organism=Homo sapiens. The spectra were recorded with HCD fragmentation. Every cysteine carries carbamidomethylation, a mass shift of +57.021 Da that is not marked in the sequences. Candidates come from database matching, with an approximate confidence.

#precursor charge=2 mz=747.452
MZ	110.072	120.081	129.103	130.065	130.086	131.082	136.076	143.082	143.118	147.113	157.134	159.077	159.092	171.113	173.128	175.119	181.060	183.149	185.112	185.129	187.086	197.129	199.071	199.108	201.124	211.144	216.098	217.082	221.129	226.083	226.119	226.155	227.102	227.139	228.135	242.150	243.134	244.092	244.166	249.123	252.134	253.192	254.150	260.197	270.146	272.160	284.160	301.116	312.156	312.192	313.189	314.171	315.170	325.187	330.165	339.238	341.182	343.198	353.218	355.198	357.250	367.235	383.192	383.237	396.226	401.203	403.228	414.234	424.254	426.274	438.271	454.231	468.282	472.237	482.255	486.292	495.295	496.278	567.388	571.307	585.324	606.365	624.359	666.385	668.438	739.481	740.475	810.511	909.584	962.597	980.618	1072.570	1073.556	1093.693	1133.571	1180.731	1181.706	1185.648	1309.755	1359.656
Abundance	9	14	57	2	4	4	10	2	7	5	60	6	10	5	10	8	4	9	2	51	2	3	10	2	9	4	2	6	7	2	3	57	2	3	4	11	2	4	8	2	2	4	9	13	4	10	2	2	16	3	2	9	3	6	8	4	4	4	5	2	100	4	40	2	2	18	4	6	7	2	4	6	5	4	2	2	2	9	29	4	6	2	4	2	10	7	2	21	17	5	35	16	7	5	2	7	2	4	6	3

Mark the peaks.
260.197: y2 +KL, 357.250: y3 +P, 567.388: y5 +PI, 668.438: y6 +T, 739.481: y7 +A, 810.511: y8 +A, 909.584: y9 +V, 980.618: y10 +A, 1093.693: y11 +I, 1180.731: y12 +S, 1309.755: y13 +E, 185.129: b2 +AI, 314.171: b3 +E, 401.203: b4 +S, 585.324: b6 +IA, 339.238: y3-H2O, 962.597: y10-H2O, 383.192: b4-H2O, 496.278: b5-H2O, 666.385: b7-H2O, 157.134: a2, 143.082: int(AA), 143.118: int(AV-CO), 171.113: int(AV), 173.128: int(SI-CO), 183.149: int(PI-CO), 199.071: int(ES-H2O), 199.108: int(TP), 201.124: int(SI), 211.144: int(PI), 217.082: int(ES), 226.155: int(PK), 242.150: int(AVA), 243.134: int(IE), 252.134: int(ATP-H2O), 254.150: int(SIA-H2O), 270.146: int(ATP), 272.160: int(SIA), 312.156: int(IES-H2O), 312.192: int(TPI), 313.189: int(AVAA), 330.165: int(IES), 341.182: int(AATP), 343.198: int(VAAT)

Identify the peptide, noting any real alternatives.
- AIESIAVAATPIPKL [near certain]

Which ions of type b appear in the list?
b2, b3, b4 and b6.

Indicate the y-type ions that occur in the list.
y2, y3, y5, y6, y7, y8, y9, y10, y11, y12 and y13.